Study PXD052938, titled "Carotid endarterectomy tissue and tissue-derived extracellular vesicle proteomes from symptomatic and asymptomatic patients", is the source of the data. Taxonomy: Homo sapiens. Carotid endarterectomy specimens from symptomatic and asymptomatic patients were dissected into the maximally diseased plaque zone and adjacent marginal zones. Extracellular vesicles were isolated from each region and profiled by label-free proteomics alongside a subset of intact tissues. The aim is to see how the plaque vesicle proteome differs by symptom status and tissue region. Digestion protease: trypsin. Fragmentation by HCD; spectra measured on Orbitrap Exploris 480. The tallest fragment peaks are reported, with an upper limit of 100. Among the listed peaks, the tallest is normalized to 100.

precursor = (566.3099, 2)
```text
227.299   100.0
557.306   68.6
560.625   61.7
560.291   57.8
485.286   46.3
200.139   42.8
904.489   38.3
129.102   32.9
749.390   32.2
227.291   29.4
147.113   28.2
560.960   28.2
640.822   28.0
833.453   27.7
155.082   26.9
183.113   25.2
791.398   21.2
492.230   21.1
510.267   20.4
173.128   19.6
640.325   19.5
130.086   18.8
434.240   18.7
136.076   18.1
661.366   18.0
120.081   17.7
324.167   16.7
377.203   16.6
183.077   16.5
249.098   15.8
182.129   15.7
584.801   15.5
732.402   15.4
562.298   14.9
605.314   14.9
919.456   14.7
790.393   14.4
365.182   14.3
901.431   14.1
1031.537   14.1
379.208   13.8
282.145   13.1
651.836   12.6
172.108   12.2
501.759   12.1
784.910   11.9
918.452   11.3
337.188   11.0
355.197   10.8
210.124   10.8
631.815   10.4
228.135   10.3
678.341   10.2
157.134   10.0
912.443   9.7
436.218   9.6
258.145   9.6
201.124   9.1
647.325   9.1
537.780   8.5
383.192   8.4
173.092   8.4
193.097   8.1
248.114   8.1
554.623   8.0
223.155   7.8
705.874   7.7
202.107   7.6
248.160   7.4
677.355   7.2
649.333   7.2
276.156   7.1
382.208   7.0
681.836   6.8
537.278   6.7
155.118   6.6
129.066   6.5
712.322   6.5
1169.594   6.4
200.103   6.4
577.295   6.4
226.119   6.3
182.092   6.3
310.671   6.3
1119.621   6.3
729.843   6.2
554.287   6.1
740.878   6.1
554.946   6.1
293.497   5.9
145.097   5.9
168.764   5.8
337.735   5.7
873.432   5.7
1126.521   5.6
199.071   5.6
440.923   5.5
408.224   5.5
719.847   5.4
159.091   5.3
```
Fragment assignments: y1 +K = 147.113, y2 +T = 248.160, y3 +W = 434.240, y4 +Q = 562.298, y5 +V = 661.366, y6 +A = 732.402, y7 +T = 833.453, y8 +A = 904.489, b2 +QV = 228.135, y1-18 = 129.102, y1-17 = 130.086, y7-18^2+ = 408.224, b2-18 = 210.124, b3-17 = 282.145, b4-18 = 382.208, b4-17 = 383.192, a2 = 200.139, precursor-18^2+ = 557.306, imm. W = 159.091
Top candidate: QVATAVQWTK [secure]
Mods: none | Formula: C51H82N14O15 | Monoisotopic mass: 1130.6084 Da | Protein match: Integrin alpha-5 (ITGA5, P08648) | Residues: 981-990 | Observed mass: 1130.605 Da | Residues whose order the peaks leave open: Q1-V2